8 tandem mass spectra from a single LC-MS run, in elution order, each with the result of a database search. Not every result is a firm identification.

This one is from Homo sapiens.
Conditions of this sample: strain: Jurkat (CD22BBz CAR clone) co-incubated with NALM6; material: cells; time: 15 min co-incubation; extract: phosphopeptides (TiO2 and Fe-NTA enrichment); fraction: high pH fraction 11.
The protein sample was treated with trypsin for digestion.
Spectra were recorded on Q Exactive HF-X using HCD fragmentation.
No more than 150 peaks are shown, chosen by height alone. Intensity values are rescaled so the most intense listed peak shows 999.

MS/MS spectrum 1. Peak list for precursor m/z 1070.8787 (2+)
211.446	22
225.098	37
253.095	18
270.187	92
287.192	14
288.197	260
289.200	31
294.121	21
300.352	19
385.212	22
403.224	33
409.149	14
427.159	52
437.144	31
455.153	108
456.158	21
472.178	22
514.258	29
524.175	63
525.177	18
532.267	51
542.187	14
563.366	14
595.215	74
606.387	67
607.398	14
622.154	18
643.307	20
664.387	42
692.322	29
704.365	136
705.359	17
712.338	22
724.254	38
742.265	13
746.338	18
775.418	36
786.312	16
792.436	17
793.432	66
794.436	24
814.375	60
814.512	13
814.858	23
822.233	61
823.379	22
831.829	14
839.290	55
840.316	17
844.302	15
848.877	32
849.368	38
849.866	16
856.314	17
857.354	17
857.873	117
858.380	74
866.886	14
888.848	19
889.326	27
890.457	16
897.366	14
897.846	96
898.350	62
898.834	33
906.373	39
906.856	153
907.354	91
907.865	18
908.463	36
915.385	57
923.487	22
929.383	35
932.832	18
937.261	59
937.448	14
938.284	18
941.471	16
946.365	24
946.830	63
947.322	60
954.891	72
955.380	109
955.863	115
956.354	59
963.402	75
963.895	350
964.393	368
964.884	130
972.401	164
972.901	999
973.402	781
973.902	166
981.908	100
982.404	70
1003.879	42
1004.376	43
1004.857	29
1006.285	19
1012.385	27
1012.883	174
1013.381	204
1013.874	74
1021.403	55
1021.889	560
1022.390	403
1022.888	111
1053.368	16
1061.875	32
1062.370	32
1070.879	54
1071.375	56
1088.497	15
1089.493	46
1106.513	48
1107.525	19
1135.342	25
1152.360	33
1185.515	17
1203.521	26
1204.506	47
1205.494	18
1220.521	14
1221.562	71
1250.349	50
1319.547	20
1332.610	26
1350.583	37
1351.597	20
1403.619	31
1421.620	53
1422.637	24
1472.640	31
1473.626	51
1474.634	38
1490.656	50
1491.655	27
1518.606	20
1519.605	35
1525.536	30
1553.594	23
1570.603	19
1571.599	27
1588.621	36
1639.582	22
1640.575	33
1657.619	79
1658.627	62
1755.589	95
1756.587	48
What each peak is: 270.19 -> y2-H2O | 288.20 -> y2 | 289.20 -> y2 M+1 | 385.21 -> y3-H2O | 403.22 -> y3 | 427.16 -> a4 | 437.14 -> b4-H2O | 455.15 -> b4 | 456.16 -> b4 M+1 | 514.26 -> y4-H2O | 524.18 -> b5-H3PO4 | 525.18 -> b5-H3PO4 M+1 | 532.27 -> y4 | 595.22 -> b6-H3PO4 | 622.15 -> b5 | 664.39 -> y5 | 724.25 -> b7-H3PO4 | 775.42 -> y6-H2O | 793.43 -> y6 | 794.44 -> y6 M+1 | 822.23 -> b7 | 839.29 -> b8-H3PO4 | 890.46 -> y7-H2O | 906.86 -> y15-H3PO4++ | 907.35 -> y15-H3PO4++ M+1 | 908.46 -> y7 | 937.26 -> b8 | 946.83 -> b16-H3PO4++ | 955.86 -> y15++ | 1004.86 -> y16-NH3++ | 1006.29 -> b9-H3PO4 | 1021.89 -> precursor-H3PO4++ | 1022.39 -> precursor-H3PO4++ M+1 | 1022.89 -> precursor-H3PO4++ M+2 | 1061.88 -> precursor-H2O++ | 1062.37 -> precursor-H2O++ M+1 | 1070.88 -> precursor++ | 1071.38 -> precursor++ M+1 | 1106.51 -> y9-H3PO4 | 1107.53 -> y9-H3PO4 M+1 | 1135.34 -> b10-H3PO4 | 1204.51 -> y9 | 1221.56 -> y10-H3PO4 | 1250.35 -> b11-H3PO4 | 1319.55 -> y10 | 1350.58 -> y11-H3PO4 | 1351.60 -> y11-H3PO4 M+1 | 1421.62 -> y12-H3PO4 | 1519.61 -> y12 | 1588.62 -> y13-H3PO4 | 1640.58 -> b14-H3PO4 | 1755.59 -> b15-H3PO4 | 1756.59 -> b15-H3PO4 M+1
First choice: DDSHS(+79.97)AEDS(+79.97)EDEK(+4.03)EDHK(+4.03) [95%]
Share of listed intensity explained: 36%
Protein match: Nuclear ubiquitous casein and cyclin-dependent kinase substrate 1 (NUCKS1, Q9H1E3)
Protein's organism: Homo sapiens

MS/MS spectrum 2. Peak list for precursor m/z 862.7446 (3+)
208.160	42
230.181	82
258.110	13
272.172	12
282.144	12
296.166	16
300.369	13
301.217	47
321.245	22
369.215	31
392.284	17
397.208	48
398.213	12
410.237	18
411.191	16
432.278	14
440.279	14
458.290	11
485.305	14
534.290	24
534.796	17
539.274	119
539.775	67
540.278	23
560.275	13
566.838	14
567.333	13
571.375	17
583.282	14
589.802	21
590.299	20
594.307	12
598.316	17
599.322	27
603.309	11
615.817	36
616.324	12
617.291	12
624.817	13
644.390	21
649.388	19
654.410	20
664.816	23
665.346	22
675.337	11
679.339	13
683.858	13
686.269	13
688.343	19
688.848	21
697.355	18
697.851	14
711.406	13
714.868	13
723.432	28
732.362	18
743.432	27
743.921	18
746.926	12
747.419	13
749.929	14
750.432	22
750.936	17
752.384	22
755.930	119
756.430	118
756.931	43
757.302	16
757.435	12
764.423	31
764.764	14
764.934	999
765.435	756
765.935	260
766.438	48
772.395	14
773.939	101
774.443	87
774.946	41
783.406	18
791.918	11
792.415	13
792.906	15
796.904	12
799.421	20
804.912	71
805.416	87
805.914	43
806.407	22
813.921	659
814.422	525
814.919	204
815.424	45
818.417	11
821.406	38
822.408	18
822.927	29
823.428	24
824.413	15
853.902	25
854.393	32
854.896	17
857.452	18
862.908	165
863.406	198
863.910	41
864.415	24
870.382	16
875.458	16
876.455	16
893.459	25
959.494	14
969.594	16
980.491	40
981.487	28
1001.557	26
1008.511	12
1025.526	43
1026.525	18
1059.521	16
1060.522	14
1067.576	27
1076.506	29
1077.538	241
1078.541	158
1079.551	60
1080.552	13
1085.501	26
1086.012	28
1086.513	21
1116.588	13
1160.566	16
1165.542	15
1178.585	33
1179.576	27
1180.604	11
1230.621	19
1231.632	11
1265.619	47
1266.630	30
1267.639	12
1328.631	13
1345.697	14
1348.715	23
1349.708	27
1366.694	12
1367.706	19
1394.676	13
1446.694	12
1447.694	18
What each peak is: 208.16 -> y2 | 301.22 -> b3 | 321.25 -> y3 | 392.28 -> y4 | 539.27 -> y10++ | 539.78 -> y10++ M+1 | 540.28 -> y10++ M+2 | 589.80 -> y11++ | 590.30 -> y11++ M+1 | 649.39 -> y6 | 675.34 -> y13-NH3++ | 711.41 -> b7 | 732.36 -> y14++ | 764.42 -> y7 | 875.46 -> y8-H2O | 876.46 -> y8-H2O M+1 | 893.46 -> y8 | 980.49 -> y9 | 981.49 -> y9 M+1 | 1025.53 -> b11-H3PO4 | 1026.53 -> b11-H3PO4 M+1 | 1059.52 -> y10-H2O | 1060.52 -> y10-H2O M+1 | 1077.54 -> y10 | 1078.54 -> y10 M+1 | 1079.55 -> y10 M+2 | 1080.55 -> y10 M+3 | 1160.57 -> y11-H2O | 1178.59 -> y11 | 1265.62 -> y12 | 1266.63 -> y12 M+1 | 1267.64 -> y12 M+2 | 1366.69 -> y13 | 1367.71 -> y13 M+1 | 1446.69 -> y14-NH3 | 1447.69 -> y14-NH3 M+1
First choice: APK(+4.03)PPTDGSTS(+79.97)PTSTPSEDQEALGK(+4.03) [65%]; or APK(+4.03)PPTDGS(+79.97)TSPTSTPSEDQEALGK(+4.03) [20%]; or APK(+4.03)PPTDGST(+79.97)SPTSTPSEDQEALGK(+4.03) [10%]
Positional isomers that this scan does not fully resolve.
Protein match: Lysine-specific demethylase 2B (KDM2B, Q8NHM5)
Protein's organism: Homo sapiens

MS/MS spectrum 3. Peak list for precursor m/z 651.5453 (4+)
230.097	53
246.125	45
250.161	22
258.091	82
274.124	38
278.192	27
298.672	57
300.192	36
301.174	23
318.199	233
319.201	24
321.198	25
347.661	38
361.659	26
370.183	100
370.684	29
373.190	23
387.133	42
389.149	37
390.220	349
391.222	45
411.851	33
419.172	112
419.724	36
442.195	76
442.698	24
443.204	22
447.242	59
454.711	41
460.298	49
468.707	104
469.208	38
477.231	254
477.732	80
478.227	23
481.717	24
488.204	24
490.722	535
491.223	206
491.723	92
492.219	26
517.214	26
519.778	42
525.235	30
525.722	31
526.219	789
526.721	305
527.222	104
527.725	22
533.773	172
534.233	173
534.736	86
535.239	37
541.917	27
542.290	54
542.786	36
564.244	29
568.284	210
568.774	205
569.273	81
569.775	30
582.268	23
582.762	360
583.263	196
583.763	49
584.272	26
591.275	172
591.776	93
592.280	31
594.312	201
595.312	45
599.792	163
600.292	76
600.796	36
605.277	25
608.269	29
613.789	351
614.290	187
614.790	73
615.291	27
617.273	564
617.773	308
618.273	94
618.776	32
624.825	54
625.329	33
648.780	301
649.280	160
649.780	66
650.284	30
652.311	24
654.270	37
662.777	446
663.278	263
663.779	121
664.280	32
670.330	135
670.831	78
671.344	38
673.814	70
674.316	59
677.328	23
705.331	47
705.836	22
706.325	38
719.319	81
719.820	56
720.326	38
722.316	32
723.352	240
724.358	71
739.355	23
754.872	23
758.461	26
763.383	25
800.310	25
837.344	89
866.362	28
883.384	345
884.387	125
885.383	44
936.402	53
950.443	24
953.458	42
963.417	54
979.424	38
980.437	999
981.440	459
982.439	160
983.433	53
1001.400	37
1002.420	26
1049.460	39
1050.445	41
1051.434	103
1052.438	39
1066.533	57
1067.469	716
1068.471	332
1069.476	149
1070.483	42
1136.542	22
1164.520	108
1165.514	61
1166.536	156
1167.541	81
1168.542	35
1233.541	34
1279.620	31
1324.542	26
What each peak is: 230.10 -> int PC(+57.02)-CO | 246.13 -> int LC(+57.02)-CO | 250.16 -> b2 | 258.09 -> int PC(+57.02) | 274.12 -> int LC(+57.02) | 300.19 -> int LVS | 301.17 -> y2-NH3 | 318.20 -> y2 | 319.20 -> y2 M+1 | 321.20 -> b3 | 361.66 -> b6++ | 370.18 -> b7-H3PO4++ | 370.68 -> b7-H3PO4++ M+1 | 373.19 -> int C(+57.02)LV | 387.13 -> int PC(+57.02)E | 389.15 -> int DLC(+57.02) | 390.22 -> b4-H3PO4 | 391.22 -> b4-H3PO4 M+1 | 419.17 -> b7++ | 442.20 -> y6++ | 442.70 -> y6++ M+1 | 443.20 -> y6++ M+2 | 447.24 -> y3 | 468.71 -> b8++ | 469.21 -> b8++ M+1 | 477.23 -> b9-H3PO4++ | 477.73 -> b9-H3PO4++ M+1 | 481.72 -> y7-H2O++ | 490.72 -> y7++ | 491.22 -> y7++ M+1 | 491.72 -> y7++ M+2 | 517.21 -> b9-H2O++ | 525.24 -> y8-H2O++ | 525.72 -> y8-NH3++ | 526.22 -> b9++ | 526.72 -> b9++ M+1 | 527.22 -> b9++ M+2 | 527.73 -> b9++ M+3 | 533.77 -> b10-H3PO4++ | 534.23 -> y8++ | 534.74 -> y8++ M+1 | 535.24 -> y8++ M+2 | 541.92 -> b14+++ | 564.24 -> int PHDVD | 582.76 -> b10++ | 583.26 -> b10++ M+1 | 583.76 -> b10++ M+2 | 594.31 -> y4 | 595.31 -> y4 M+1 | 613.79 -> b11-H3PO4++ | 614.29 -> b11-H3PO4++ M+1 | 614.79 -> b11-H3PO4++ M+2 | 615.29 -> b11-H3PO4++ M+3 | 654.27 -> b11-NH3++ | 662.78 -> b11++ | 663.28 -> b11++ M+1 | 663.78 -> b11++ M+2 | 664.28 -> b11++ M+3 | 670.33 -> b12-H3PO4++ | 670.83 -> b12-H3PO4++ M+1 | 677.33 -> int PHDVDL | 706.33 -> y5-NH3 | 719.32 -> b12++ | 719.82 -> b12++ M+1 | 720.33 -> b12++ M+2 | 722.32 -> b6 | 723.35 -> y5 | 724.36 -> y5 M+1 | 739.36 -> b7-H3PO4 | 763.38 -> b14-H3PO4++ | 800.31 -> int PC(+57.02)EFEH | 837.34 -> b7 | 866.36 -> y6-NH3 | 883.38 -> y6 | 884.39 -> y6 M+1 | 885.38 -> y6 M+2 | 936.40 -> b8 | 953.46 -> b9-H3PO4 | 963.42 -> y7-NH3 | 980.44 -> y7 | 981.44 -> y7 M+1 | 982.44 -> y7 M+2 | 1049.46 -> y8-H2O | 1050.45 -> y8-NH3 | 1051.43 -> b9 | 1052.44 -> b9 M+1 | 1066.53 -> b10-H3PO4 | 1067.47 -> y8 | 1068.47 -> y8 M+1 | 1069.48 -> y8 M+2 | 1070.48 -> y8 M+3 | 1164.52 -> b10 | 1165.51 -> b10 M+1 | 1166.54 -> y9 | 1167.54 -> y9 M+1 | 1168.54 -> y9 M+2 | 1279.62 -> y10 | 1324.54 -> b11
First choice: R(+6.02)SAS(+79.97)PHDVDLC(+57.02)LVSPC(+57.02)EFEHR(+6.02) [99%]
Share of listed intensity explained: 76%
Protein match: Microtubule-associated protein 1S (MAP1S, Q66K74)
Protein's organism: Homo sapiens

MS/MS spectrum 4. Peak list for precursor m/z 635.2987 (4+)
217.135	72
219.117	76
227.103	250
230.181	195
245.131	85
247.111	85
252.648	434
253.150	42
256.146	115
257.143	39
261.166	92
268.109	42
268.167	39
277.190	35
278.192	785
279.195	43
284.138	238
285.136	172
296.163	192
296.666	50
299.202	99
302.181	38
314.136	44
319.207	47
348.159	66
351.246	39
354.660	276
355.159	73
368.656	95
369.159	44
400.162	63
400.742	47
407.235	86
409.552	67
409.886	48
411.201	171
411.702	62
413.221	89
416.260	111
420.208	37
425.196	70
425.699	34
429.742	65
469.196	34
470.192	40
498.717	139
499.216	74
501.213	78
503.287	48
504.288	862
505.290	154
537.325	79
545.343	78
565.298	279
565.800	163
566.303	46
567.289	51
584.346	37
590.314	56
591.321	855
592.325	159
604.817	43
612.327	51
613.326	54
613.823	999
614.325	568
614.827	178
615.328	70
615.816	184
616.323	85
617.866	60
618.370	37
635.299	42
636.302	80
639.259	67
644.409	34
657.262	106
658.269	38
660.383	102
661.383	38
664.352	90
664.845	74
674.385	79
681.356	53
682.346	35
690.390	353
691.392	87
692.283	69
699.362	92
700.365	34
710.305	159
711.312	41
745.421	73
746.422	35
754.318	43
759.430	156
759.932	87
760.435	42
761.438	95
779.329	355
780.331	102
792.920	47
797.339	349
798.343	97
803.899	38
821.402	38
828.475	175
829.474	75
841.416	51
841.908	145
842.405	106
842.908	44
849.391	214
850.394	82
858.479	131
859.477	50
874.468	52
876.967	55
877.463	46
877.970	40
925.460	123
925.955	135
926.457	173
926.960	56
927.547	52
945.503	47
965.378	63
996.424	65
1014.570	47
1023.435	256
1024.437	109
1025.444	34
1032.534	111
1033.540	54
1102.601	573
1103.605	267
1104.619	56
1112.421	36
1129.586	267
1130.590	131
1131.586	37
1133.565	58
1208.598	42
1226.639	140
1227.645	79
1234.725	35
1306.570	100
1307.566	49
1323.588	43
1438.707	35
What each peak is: 257.14 -> a2 | 285.14 -> b2 | 296.16 -> int TPP | 348.16 -> int M(+15.99)VT | 351.25 -> y3 | 400.16 -> b3 | 409.55 -> y11+++ | 409.89 -> y11+++ M+1 | 501.21 -> b4 | 537.33 -> y4 | 565.30 -> y10++ | 565.80 -> y10++ M+1 | 566.30 -> y10++ M+2 | 604.82 -> y11-H2O++ | 613.82 -> y11++ | 614.33 -> y11++ M+1 | 614.83 -> y11++ M+2 | 615.33 -> y11++ M+3 | 635.30 -> precursor++++ | 657.26 -> b6-H3PO4 | 658.27 -> b6-H3PO4 M+1 | 664.35 -> y12++ | 674.39 -> y5 | 745.42 -> y6 | 746.42 -> y6 M+1 | 754.32 -> b7-H3PO4 | 797.34 -> b14++ | 874.47 -> y7 | 945.50 -> y8 | 965.38 -> b8 | 1032.53 -> y9 | 1033.54 -> y9 M+1 | 1112.42 -> b9 | 1129.59 -> y10 | 1130.59 -> y10 M+1 | 1131.59 -> y10 M+2 | 1226.64 -> y11 | 1227.65 -> y11 M+1
First choice: FHDTSS(+79.97)PLM(+15.99)VTPPSAEAHWAVR(+6.02) [75%]; or FHDTS(+79.97)SPLM(+15.99)VTPPSAEAHWAVR(+6.02) [25%]
Positional isomers that this scan does not fully resolve.
Protein match: Epidermal growth factor receptor substrate 15-like 1 (EPS15L1, Q9UBC2)
Protein's organism: Homo sapiens

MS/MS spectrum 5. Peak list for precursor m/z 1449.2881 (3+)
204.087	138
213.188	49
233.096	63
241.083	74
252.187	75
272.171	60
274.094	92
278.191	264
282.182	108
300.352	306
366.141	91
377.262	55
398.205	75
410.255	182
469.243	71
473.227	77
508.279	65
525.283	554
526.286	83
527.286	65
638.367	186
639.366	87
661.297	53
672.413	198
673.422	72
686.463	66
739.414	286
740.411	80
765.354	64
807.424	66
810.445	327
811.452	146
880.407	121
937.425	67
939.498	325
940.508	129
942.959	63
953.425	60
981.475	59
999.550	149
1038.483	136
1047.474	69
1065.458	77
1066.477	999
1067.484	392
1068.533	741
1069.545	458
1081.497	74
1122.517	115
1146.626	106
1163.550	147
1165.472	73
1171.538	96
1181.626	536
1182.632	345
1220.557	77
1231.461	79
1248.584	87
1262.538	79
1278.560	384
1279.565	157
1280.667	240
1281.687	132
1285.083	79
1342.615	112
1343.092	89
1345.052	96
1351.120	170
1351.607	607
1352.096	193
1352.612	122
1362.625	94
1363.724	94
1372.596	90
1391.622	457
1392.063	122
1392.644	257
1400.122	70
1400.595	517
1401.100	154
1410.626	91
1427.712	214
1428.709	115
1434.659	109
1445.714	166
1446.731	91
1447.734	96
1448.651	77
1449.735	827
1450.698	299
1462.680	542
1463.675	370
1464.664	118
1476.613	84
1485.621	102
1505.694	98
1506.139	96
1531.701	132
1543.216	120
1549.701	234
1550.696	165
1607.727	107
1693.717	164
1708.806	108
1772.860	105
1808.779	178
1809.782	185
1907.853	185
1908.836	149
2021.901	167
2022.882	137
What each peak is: 252.19 -> y2 | 410.26 -> y4 | 525.28 -> y5 | 526.29 -> y5 M+1 | 638.37 -> y6 | 639.37 -> y6 M+1 | 739.41 -> y7 | 740.41 -> y7 M+1 | 810.45 -> y8 | 811.45 -> y8 M+1 | 880.41 -> b8 | 937.43 -> b9 | 939.50 -> y9 | 940.51 -> y9 M+1 | 1038.48 -> a10 | 1066.48 -> b10 | 1067.48 -> b10 M+1 | 1068.53 -> y10 | 1069.55 -> y10 M+1 | 1163.55 -> b11 | 1165.47 -> b23-NH3++ | 1181.63 -> y11 | 1182.63 -> y11 M+1 | 1220.56 -> y22-H3PO4++ | 1278.56 -> b12 | 1279.57 -> b12 M+1 | 1280.67 -> y12 | 1363.72 -> y13-CH4SO | 1391.62 -> b13 | 1427.71 -> y13 | 1428.71 -> y13 M+1 | 1462.68 -> b14 | 1463.68 -> b14 M+1 | 1531.70 -> b15-H2O | 1549.70 -> b15 | 1550.70 -> b15 M+1 | 1772.86 -> y16-H3PO4 | 1808.78 -> b18 | 1809.78 -> b18 M+1 | 1907.85 -> b19 | 2021.90 -> b20
First choice: LSDASDER(+6.02)GEPDLASGSDVNGS(+79.97)TES(+79.97)FEM(+15.99)VIEEATIDSATK(+4.03) [60%]; or LSDASDER(+6.02)GEPDLASGSDVNGST(+79.97)ES(+79.97)FEM(+15.99)VIEEATIDSATK(+4.03) [30%]; or LSDASDER(+6.02)GEPDLASGSDVNGS(+79.97)T(+79.97)ESFEM(+15.99)VIEEATIDSATK(+4.03) [10%]
Positional isomers that this scan does not fully resolve.
Protein match: Protein FAM91A1 (FAM91A1, Q658Y4)
Protein's organism: Homo sapiens

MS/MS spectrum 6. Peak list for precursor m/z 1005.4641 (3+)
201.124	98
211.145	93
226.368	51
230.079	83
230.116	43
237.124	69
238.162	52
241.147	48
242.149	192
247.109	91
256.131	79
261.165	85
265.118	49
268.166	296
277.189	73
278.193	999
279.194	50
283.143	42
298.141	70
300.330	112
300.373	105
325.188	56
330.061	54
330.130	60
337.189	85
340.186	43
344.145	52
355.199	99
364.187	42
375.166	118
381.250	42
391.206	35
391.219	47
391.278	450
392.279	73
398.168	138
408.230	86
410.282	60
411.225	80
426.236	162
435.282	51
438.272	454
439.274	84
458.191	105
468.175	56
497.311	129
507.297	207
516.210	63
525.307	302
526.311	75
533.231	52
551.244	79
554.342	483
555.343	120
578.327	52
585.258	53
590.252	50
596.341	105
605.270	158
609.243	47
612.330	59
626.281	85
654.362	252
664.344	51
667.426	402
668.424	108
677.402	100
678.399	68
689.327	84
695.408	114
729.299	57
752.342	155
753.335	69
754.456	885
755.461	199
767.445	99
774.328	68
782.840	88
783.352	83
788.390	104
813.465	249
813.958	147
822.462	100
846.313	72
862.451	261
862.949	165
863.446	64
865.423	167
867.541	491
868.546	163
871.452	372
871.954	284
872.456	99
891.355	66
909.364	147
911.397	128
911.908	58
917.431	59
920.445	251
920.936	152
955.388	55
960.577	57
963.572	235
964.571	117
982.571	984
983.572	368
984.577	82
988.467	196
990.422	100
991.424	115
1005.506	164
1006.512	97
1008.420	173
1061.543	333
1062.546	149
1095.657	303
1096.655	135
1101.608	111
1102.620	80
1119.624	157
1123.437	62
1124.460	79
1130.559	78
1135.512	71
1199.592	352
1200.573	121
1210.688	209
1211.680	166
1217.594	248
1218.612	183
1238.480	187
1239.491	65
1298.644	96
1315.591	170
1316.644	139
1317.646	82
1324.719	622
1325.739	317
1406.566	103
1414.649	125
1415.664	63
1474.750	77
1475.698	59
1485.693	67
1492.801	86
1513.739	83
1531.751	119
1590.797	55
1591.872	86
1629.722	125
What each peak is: 201.12 -> int LS | 211.15 -> int IP | 230.08 -> int ND | 230.12 -> int TQ | 237.12 -> a2 | 247.11 -> b2-H2O | 261.17 -> y2-NH3 | 265.12 -> b2 | 278.19 -> y2 | 279.19 -> y2 M+1 | 330.13 -> int VDD | 344.15 -> int DEV | 364.19 -> int SLY | 375.17 -> b3-H2O | 391.28 -> y3 | 392.28 -> y3 M+1 | 458.19 -> int NDID | 533.23 -> b5-H2O | 551.24 -> b5 | 554.34 -> y4 | 555.34 -> y4 M+1 | 590.25 -> b6-H2O | 654.36 -> y11-NH3++ | 667.43 -> y5 | 668.42 -> y5 M+1 | 754.46 -> y6 | 755.46 -> y6 M+1 | 867.54 -> y7 | 868.55 -> y7 M+1 | 891.36 -> b9-H2O | 909.36 -> b9 | 917.43 -> y25+++ | 982.57 -> y8 | 983.57 -> y8 M+1 | 984.58 -> y8 M+2 | 990.42 -> b10-H2O | 991.42 -> b10-H2O M+1 | 1008.42 -> b10 | 1095.66 -> y9 | 1096.66 -> y9 M+1 | 1123.44 -> b11 | 1210.69 -> y10 | 1238.48 -> b12 | 1239.49 -> b12 M+1 | 1324.72 -> y11 | 1406.57 -> b14-H2O | 1492.80 -> y13-H3PO4 | 1590.80 -> y13 | 1591.87 -> y14-H3PO4
First choice: YTQGTGGDEVDDSVS(+79.97)VNDIDLSLYIPR(+6.02) [85%]; or YTQGTGGDEVDDS(+79.97)VSVNDIDLSLYIPR(+6.02) [10%]
Positional isomers that this scan does not fully resolve.
Share of listed intensity explained: 44%
Protein match: Zinc finger CCCH domain-containing protein 15 (ZC3H15, Q8WU90)
Protein's organism: Homo sapiens

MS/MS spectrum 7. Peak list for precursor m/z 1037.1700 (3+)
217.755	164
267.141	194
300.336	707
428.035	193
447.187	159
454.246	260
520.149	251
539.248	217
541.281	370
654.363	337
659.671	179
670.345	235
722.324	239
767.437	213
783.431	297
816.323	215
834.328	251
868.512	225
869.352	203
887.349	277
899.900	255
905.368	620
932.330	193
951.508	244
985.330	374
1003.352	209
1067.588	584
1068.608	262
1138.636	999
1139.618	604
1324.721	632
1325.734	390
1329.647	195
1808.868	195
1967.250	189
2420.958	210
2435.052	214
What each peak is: 454.25 -> y4 | 541.28 -> y5 | 654.36 -> y6 | 767.44 -> y7 | 834.33 -> b9-H3PO4 | 868.51 -> y8 | 905.37 -> b10-H3PO4 | 985.33 -> b10-H2O | 1003.35 -> b10 | 1067.59 -> y10 | 1138.64 -> y11 | 1324.72 -> y13 | 1325.73 -> y13 M+1
First choice: S(+79.97)M(+15.99)SETGTAAAPGVSSELLSVAAQTLLSSDTK(+4.03) [45%]; or SM(+15.99)S(+79.97)ETGTAAAPGVSSELLSVAAQTLLSSDTK(+4.03) [20%]; or SM(+15.99)SET(+79.97)GTAAAPGVSSELLSVAAQTLLSSDTK(+4.03) [10%]; or SM(+15.99)SETGT(+79.97)AAAPGVSSELLSVAAQTLLSSDTK(+4.03) [10%]
Positional isomers that this scan does not fully resolve.
Protein match: Protein capicua homolog (CIC, Q96RK0)
Protein's organism: Homo sapiens

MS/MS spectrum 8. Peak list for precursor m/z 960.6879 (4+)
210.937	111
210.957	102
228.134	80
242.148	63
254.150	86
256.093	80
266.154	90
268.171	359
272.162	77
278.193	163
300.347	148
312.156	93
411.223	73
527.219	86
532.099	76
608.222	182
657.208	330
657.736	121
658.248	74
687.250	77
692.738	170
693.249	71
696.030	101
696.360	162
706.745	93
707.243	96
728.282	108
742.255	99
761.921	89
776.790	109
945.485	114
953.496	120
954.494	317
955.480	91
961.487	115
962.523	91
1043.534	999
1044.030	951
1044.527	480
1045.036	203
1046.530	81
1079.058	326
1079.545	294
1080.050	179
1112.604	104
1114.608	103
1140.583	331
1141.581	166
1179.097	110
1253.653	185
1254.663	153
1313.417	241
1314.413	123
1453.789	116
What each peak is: 254.15 -> int ASL-H2O | 256.09 -> b3-H3PO4 | 268.17 -> y2 | 272.16 -> int ASL | 312.16 -> int PVD | 608.22 -> b12-H3PO4++ | 657.21 -> b12++ | 687.25 -> b6 | 696.03 -> y19+++ | 696.36 -> y19+++ M+1 | 706.75 -> b13++ | 707.24 -> b13++ M+1 | 742.26 -> b14++ | 945.49 -> y17++ | 954.49 -> y8 | 1043.53 -> y19++ | 1044.03 -> y19++ M+1 | 1044.53 -> y19++ M+2 | 1045.04 -> y19++ M+3 | 1079.06 -> y20++ | 1140.58 -> y10 | 1141.58 -> y10 M+1 | 1179.10 -> y22++ | 1253.65 -> y11 | 1254.66 -> y11 M+1 | 1313.42 -> b12 | 1314.41 -> b12 M+1 | 1453.79 -> y13
First choice: ADS(+79.97)PHVSGS(+79.97)EADVASLAPVDSSFSLLSVSHALYDSR(+6.02) [55%]; or ADS(+79.97)PHVS(+79.97)GSEADVASLAPVDSSFSLLSVSHALYDSR(+6.02) [35%]
Positional isomers that this scan does not fully resolve.
Protein match: GATOR2 complex protein WDR24 (WDR24, Q96S15)
Protein's organism: Homo sapiens